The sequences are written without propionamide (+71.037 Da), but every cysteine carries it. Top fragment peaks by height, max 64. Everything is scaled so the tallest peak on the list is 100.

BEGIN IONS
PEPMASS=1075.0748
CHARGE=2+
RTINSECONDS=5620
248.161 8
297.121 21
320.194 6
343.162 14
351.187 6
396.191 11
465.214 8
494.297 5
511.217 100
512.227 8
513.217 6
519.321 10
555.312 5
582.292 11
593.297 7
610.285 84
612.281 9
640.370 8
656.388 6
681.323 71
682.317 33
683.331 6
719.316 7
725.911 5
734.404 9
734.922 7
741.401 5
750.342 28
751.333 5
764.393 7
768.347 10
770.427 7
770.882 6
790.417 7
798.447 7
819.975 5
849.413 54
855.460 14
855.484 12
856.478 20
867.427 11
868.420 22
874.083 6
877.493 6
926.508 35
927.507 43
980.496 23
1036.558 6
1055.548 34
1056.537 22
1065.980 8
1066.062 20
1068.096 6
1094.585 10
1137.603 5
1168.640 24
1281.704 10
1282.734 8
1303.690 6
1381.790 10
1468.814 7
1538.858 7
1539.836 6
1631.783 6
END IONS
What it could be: no peptide assigned
Neutral mass: 2148.135 Da

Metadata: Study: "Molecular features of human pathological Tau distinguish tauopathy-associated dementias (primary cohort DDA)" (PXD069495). Organism: Homo sapiens. Sample conditions: material: cerebral cortex; clinical group: Alzheimer disease; extract: sarkosyl-insoluble fraction. Proteolysis was carried out with trypsin. Analysis was carried out on timsTOF Pro.